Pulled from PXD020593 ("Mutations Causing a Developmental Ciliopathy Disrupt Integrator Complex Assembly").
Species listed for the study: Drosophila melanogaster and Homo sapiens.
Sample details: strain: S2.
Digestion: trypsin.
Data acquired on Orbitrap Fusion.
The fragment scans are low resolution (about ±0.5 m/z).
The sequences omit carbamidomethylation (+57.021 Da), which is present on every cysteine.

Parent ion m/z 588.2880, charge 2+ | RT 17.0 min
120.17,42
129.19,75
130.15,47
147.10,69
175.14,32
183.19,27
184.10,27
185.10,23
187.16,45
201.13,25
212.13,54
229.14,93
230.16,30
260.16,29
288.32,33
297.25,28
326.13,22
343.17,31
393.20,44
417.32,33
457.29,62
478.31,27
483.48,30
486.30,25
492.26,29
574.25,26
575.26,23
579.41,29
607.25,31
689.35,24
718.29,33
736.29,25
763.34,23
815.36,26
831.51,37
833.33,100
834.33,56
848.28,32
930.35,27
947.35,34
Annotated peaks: 147.10 -> y_1 | 260.16 -> y_2 | 478.31 -> y_4 | 607.25 -> y_5 | 736.29 -> y_6 | 833.33 -> y_7 | 417.32 -> y_7²⁺ | 947.35 -> y_8 | 229.14 -> b_2 | 343.17 -> b_3 | 129.19 -> y_1-H2O | 815.36 -> y_7-H2O | 930.35 -> y_8-NH3 | 212.13 -> b_2-NH3 | 326.13 -> b_3-NH3 | 201.13 -> a_2 | 579.41 -> precursor-H2O²⁺ | 120.17 -> imm. F | 834.33 -> y_7+i
First choice: NNNPEEFAIK (confident)
Bond coverage: 7 of 9
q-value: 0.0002
Measured neutral mass: 1174.561 Da
Order taken from the database: F7-A8